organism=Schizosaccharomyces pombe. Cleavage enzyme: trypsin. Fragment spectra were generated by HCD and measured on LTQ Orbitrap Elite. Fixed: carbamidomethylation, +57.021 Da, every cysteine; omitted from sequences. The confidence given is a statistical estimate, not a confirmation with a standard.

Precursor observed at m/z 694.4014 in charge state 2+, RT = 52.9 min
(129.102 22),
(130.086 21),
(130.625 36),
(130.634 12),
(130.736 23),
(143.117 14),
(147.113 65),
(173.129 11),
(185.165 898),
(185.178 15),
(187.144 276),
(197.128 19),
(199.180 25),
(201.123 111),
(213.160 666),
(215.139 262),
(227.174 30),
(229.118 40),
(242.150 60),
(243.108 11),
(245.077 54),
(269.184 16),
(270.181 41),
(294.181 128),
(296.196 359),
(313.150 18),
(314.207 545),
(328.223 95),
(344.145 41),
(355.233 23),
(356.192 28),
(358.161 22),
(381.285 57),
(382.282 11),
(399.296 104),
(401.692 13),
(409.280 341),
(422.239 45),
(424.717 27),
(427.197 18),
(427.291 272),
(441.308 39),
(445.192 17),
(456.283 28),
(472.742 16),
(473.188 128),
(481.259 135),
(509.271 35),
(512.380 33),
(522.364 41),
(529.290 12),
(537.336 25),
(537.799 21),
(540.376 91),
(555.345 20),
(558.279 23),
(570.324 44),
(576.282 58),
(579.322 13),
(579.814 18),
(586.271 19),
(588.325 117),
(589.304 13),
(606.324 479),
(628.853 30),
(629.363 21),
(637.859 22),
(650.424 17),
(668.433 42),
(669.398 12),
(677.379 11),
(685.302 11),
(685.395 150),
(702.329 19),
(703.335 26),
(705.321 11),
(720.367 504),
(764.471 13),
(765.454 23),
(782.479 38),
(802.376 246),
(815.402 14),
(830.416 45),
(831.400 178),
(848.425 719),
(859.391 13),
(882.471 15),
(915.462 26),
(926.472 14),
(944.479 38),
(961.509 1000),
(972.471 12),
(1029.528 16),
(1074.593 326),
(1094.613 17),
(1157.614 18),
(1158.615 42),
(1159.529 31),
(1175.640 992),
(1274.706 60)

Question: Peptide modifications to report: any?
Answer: No, none.

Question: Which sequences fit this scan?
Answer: IVTIIQNPSQFK (firm)

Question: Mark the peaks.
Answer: 129.102 = y1-H2O | 130.086 = y1-NH3 | 147.113 = y1 | 173.129 = internal-VT-CO | 185.165 = a2 | 187.144 = internal-TI-CO | 197.128 = internal-TI-H2O | 199.180 = internal-II-CO | 201.123 = internal-VT | 213.160 = b2 | 215.139 = internal-TI | 227.174 = internal-II | 242.150 = internal-IQ | 243.108 = internal-QN | 294.181 = y2 | 296.196 = b3-H2O | 313.150 = internal-PSQ | 314.207 = b3 | 328.223 = internal-TII | 355.233 = internal-IIQ | 356.192 = internal-IQN | 399.296 = a4 | 409.280 = b4-H2O | 422.239 = y3 | 424.717 = y7++ | 427.291 = b4 | 456.283 = internal-TIIQ | 472.742 = y8-NH3++ | 481.259 = y8++ | 509.271 = y4 | 512.380 = a5 | 522.364 = b5-H2O | 529.290 = y9-NH3++ | 537.799 = y9++ | 540.376 = b5 | 579.322 = y10-H2O++ | 579.814 = y10-NH3++ | 588.325 = y10++ | 606.324 = y5 | 628.853 = y11-H2O++ | 637.859 = y11++ | 650.424 = b6-H2O | 668.433 = b6 | 685.395 = p-H2O++ | 703.335 = y6-NH3 | 720.367 = y6 | 764.471 = b7-H2O | 765.454 = b7-NH3 | 782.479 = b7 | 830.416 = y7-H2O | 831.400 = y7-NH3 | 848.425 = y7 | 944.479 = y8-NH3 | 961.509 = y8 | 1074.593 = y9 | 1094.613 = b10 | 1158.615 = y10-NH3 | 1175.640 = y10 | 1274.706 = y11
Another precursor seems to contribute: DIDELPEPSNMK [z=2] - 229.118 = b2 | 344.145 = b3 | 473.188 = b4 | 576.282 = y5 | 586.271 = b5 | 705.321 = y6 | 802.376 = y7 | 915.462 = y8 | 1159.529 = y10